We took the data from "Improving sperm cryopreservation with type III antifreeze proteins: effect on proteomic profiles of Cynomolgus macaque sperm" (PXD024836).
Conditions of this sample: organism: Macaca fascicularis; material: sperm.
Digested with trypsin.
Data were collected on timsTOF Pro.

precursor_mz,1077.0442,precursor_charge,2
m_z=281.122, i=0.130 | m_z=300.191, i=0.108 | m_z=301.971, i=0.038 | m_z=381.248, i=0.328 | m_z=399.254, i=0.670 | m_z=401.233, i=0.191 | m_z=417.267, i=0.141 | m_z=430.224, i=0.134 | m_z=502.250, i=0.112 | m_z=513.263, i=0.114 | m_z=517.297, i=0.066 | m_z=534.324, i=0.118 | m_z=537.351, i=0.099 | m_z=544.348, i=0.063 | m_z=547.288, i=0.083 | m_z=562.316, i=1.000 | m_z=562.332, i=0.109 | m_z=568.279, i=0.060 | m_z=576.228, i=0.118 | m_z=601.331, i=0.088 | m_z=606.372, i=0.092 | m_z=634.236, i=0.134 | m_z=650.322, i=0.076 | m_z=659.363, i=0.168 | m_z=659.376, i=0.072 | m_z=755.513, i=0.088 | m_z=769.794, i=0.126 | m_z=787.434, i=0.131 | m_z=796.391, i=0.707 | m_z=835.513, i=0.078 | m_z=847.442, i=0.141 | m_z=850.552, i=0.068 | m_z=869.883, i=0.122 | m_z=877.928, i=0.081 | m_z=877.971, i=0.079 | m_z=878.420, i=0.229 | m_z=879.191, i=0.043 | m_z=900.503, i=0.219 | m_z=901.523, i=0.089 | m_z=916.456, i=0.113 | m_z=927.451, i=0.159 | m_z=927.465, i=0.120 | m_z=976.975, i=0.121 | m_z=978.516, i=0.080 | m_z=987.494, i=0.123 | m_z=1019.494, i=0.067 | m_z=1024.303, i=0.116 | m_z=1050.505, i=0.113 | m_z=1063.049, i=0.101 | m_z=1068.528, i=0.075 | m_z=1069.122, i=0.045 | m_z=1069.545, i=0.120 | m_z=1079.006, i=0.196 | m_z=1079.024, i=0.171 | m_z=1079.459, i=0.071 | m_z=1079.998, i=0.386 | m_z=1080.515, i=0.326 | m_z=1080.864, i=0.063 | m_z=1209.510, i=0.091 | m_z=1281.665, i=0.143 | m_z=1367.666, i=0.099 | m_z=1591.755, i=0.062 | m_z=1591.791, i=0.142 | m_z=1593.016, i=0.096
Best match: SLVVYPQIDYQNEGISSLK (90%)
Modifications: none; Precursor mass error: -14.6 ppm; Explained intensity: 40%; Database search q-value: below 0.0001
Explained peaks: b3 = 300.191, b4-H2O = 381.248, b4 = 399.254, a5 = 534.324, b5 = 562.316, b6 = 659.376, b7 = 787.434, y14++ = 796.391, y8 = 847.442, y15++ = 877.928, b8 = 900.503, y16++ = 927.465, precursor-NH3++ = 1068.528, y14 = 1591.791